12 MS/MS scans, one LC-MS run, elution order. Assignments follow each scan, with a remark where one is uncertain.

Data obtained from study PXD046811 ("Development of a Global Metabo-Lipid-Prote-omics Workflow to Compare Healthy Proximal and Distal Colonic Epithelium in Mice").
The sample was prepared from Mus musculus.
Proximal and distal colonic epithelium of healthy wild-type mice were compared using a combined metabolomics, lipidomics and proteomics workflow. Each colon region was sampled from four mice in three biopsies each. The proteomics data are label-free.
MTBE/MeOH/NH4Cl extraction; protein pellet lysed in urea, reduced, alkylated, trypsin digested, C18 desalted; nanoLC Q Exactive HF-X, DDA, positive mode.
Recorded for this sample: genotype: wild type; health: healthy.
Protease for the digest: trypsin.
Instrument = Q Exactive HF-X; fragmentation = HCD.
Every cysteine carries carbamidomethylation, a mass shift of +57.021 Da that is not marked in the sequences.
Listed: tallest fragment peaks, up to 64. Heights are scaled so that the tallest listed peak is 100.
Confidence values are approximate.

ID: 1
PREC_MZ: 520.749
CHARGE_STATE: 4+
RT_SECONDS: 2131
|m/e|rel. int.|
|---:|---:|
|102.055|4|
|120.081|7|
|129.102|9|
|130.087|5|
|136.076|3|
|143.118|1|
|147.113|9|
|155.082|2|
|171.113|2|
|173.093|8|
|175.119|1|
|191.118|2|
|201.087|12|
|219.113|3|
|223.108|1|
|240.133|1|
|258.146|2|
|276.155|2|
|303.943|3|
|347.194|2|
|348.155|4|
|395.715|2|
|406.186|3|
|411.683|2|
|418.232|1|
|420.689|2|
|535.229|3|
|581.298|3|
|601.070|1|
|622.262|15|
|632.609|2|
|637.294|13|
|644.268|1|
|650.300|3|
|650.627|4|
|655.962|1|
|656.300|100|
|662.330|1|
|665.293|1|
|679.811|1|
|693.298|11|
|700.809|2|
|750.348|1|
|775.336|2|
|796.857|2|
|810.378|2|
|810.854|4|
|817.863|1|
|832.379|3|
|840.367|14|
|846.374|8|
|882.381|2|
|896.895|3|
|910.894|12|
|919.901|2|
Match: unassigned
Observed mass: 2078.967 Da

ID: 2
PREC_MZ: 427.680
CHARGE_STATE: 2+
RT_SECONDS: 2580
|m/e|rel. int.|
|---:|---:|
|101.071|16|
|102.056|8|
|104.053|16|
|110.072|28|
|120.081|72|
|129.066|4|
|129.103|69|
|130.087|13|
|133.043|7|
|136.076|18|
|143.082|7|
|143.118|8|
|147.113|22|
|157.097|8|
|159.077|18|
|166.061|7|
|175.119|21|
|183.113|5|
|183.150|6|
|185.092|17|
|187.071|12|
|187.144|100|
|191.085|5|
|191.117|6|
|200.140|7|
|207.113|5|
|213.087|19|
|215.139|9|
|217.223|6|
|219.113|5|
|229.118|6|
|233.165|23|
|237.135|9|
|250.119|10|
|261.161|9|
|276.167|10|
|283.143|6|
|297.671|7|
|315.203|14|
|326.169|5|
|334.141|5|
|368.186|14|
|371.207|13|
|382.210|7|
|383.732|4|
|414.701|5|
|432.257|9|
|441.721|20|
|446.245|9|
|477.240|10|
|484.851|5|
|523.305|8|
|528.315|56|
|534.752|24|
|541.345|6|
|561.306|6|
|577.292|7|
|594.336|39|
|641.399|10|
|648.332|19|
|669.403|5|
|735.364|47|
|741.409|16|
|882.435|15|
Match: unidentified
Observed mass: 853.345 Da

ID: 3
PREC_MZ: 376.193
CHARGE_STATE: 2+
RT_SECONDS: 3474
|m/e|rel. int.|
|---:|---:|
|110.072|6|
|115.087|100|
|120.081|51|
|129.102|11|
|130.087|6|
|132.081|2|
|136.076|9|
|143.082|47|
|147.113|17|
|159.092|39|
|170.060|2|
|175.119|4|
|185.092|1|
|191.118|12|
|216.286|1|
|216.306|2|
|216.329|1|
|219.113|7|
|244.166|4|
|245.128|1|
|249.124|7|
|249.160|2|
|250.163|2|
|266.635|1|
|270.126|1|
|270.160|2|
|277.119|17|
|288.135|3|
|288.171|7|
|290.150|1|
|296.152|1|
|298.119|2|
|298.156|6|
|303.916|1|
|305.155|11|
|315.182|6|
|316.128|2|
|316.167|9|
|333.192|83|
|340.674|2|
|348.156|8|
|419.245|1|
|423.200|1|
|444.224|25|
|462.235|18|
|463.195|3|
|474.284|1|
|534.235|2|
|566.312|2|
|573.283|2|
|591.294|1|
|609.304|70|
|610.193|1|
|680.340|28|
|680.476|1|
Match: not identified
Observed mass: 750.371 Da

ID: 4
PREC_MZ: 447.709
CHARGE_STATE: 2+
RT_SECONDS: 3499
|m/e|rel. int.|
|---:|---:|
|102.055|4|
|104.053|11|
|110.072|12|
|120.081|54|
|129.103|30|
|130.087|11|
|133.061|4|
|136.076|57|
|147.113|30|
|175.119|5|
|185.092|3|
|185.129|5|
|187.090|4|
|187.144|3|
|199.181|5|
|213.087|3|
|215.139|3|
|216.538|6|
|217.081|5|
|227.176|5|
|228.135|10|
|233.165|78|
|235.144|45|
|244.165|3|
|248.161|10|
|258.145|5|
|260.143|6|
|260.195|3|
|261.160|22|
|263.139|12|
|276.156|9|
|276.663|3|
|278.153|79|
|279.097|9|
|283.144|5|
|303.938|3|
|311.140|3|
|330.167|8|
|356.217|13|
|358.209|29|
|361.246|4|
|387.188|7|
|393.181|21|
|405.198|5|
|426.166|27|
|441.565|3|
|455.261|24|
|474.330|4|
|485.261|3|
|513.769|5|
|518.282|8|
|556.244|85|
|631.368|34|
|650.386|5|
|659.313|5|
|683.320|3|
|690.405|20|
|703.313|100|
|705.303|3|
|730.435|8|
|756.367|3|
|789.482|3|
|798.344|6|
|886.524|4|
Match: unassigned
Observed mass: 893.403 Da

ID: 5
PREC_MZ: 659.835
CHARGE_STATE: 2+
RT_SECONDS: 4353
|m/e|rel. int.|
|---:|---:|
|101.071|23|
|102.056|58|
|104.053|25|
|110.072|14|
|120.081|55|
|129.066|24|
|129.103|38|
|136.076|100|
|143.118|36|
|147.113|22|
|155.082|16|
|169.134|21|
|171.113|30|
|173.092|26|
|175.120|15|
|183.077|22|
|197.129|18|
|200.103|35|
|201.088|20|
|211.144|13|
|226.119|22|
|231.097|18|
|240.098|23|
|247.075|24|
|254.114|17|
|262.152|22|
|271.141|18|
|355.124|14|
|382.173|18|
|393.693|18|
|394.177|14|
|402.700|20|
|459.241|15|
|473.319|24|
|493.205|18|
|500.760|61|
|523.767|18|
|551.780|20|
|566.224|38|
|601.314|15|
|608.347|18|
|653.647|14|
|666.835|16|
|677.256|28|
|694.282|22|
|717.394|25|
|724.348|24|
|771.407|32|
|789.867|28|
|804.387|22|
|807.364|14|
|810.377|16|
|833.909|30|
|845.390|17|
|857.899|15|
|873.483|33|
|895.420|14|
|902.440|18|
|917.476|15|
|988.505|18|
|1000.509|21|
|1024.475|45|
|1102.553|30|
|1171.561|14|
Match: no reliable match
Observed mass: 1317.655 Da
Part of the spectrum fits: YYRPTEVDFLQGDCSK, charge 3, m/z 659.97; its peaks: 147.113 [y1+]; 394.177 [y3+]; 566.224 [y5+]; 694.282 [y6+]; 807.364 [y7+]; 810.377 [b6+]; 1024.475 [b8+]

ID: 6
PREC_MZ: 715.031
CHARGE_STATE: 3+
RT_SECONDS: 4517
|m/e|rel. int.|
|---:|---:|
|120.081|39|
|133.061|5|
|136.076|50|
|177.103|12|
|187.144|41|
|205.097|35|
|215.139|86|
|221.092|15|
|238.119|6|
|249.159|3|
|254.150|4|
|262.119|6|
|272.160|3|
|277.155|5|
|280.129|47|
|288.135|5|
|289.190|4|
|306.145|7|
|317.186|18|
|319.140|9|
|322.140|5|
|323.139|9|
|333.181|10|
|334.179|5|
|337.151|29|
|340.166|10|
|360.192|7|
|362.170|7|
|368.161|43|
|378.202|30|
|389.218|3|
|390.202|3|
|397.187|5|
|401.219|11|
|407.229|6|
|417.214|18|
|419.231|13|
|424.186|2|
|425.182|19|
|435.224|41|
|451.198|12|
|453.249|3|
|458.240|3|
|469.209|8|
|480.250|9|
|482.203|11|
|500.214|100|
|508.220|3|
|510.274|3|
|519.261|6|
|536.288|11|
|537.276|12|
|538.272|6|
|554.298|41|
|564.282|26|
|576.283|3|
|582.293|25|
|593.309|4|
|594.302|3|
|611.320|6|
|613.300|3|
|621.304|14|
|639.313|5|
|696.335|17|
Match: not identified
Observed mass: 2142.071 Da

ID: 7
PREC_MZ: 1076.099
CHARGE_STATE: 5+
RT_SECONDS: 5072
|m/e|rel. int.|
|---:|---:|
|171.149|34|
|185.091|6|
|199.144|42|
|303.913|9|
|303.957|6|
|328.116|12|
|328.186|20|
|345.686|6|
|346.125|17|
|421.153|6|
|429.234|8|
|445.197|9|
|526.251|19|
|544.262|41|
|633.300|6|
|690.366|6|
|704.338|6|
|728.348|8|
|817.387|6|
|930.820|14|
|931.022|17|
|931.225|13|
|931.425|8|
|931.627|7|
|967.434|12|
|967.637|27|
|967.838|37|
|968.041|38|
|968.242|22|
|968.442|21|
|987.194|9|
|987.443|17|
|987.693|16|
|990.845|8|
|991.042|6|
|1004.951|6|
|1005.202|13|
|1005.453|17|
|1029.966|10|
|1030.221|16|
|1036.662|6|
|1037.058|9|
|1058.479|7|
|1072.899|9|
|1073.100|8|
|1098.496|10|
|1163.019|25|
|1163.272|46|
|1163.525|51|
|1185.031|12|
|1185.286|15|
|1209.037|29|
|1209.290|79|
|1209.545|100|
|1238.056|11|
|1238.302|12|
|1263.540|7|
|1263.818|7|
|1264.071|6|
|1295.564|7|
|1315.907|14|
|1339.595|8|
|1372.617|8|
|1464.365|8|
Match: no reliable match
Observed mass: 5375.459 Da

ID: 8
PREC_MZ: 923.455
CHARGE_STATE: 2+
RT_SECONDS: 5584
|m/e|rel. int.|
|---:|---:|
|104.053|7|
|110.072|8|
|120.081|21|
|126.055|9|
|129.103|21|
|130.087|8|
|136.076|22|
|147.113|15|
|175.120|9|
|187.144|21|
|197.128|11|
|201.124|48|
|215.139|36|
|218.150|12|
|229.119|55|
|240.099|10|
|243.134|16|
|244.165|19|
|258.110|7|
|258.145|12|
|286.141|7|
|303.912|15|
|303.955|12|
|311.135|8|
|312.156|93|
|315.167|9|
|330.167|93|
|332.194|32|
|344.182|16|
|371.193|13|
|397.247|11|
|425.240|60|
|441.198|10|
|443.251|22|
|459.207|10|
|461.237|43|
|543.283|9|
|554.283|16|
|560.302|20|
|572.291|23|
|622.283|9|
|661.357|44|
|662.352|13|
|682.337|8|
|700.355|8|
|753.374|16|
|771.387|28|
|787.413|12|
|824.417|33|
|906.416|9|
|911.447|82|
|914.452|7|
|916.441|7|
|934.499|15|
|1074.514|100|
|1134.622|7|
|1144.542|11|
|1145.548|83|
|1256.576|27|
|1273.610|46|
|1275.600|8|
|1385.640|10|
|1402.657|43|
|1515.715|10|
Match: no confident match
Observed mass: 1844.895 Da
Part of the spectrum fits: DLTLEQAYSYTVENAK, charge 2, m/z 922.95; its peaks: 147.113 [y1+]; 218.150 [y2+]; 229.119 [b2+]; 330.167 [b3+]; 332.194 [y3+]; 443.251 [b4+]; 461.237 [y4+]; 560.302 [y5+]; 572.291 [b5+]; 700.355 [b6+]; 771.387 [b7+]; 824.417 [y7+]; 911.447 [y8+]; 1074.514 [y9+]; 1145.548 [y10+]; 1273.610 [y11+]; 1402.657 [y12+]

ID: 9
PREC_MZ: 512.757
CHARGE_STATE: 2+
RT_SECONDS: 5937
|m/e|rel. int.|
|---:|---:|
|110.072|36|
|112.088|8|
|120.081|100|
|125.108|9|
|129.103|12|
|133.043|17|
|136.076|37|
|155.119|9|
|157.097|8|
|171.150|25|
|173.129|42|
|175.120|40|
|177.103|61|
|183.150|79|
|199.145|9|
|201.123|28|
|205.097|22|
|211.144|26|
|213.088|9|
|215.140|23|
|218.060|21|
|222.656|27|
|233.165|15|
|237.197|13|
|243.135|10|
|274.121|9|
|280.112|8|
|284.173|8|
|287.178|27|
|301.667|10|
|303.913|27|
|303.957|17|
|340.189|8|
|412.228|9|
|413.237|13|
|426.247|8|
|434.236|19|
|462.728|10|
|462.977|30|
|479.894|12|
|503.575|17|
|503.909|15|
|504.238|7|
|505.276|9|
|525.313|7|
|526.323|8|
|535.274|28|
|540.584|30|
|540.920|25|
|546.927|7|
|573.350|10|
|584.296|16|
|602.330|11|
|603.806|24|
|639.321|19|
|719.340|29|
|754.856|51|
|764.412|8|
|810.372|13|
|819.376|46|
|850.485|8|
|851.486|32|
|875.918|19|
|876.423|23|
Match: not identified
Observed mass: 1023.499 Da

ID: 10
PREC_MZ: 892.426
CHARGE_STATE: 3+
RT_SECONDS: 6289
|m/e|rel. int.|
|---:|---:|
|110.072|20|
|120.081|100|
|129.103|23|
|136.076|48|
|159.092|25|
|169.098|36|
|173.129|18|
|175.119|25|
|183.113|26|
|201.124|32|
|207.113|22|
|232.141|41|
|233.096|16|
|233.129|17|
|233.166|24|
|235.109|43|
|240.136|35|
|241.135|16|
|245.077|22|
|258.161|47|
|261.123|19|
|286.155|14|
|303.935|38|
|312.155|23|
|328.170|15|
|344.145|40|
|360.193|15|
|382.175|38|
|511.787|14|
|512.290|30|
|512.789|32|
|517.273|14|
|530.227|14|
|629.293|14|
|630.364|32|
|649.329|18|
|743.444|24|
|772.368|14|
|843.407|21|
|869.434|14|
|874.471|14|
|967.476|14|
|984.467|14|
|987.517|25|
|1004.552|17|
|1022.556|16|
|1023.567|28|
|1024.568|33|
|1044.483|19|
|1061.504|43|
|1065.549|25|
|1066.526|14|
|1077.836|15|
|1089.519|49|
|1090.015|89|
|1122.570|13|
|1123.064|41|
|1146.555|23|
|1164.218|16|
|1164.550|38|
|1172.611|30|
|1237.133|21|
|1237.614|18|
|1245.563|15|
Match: not identified
Observed mass: 2674.256 Da

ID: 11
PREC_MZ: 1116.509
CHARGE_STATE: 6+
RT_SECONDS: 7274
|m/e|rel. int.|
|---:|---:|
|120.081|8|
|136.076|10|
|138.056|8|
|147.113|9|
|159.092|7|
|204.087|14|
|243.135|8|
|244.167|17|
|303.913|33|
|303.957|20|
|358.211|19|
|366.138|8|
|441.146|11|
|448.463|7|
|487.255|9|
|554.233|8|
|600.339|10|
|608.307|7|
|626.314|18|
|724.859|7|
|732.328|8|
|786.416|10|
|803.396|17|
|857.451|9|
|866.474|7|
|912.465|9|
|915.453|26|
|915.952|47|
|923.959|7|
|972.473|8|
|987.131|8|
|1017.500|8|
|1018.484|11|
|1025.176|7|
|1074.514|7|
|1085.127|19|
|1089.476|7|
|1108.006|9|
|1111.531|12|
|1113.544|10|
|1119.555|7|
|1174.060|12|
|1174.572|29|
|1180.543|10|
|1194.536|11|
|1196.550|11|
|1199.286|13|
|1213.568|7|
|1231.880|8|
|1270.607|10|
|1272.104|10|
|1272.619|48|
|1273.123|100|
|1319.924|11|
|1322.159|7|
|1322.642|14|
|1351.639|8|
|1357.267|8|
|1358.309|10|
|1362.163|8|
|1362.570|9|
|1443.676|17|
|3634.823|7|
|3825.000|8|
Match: unidentified
Observed mass: 6693.010 Da

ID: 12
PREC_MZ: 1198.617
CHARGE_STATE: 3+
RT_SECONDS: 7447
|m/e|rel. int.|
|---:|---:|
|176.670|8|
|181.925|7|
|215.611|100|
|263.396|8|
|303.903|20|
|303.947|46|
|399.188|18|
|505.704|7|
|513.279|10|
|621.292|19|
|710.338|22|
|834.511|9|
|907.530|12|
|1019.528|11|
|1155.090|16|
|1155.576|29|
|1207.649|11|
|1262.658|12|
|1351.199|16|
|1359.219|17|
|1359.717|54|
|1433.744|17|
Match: unidentified
Observed mass: 3592.829 Da